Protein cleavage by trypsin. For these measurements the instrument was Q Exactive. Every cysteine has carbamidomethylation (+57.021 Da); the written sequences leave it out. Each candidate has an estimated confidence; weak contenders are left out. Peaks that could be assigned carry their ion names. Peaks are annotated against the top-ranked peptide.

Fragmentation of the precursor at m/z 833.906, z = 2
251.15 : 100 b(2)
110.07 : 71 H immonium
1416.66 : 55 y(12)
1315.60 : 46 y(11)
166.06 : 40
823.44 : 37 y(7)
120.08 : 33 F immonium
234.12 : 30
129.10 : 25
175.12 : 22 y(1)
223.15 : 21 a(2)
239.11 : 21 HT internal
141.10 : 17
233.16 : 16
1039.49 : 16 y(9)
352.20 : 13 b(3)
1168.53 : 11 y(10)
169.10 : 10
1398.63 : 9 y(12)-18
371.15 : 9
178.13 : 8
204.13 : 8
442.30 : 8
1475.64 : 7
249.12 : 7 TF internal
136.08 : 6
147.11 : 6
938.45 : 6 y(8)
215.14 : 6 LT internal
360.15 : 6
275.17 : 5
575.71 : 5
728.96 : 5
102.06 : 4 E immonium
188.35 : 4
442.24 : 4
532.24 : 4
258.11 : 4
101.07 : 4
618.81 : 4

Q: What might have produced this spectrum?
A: LHTFETDFASELTR [secure, 99%]

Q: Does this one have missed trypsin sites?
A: It has none.

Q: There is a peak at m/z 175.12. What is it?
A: What appears at m/z 175.12 is y(1), namely the last residue (R), charge 1+.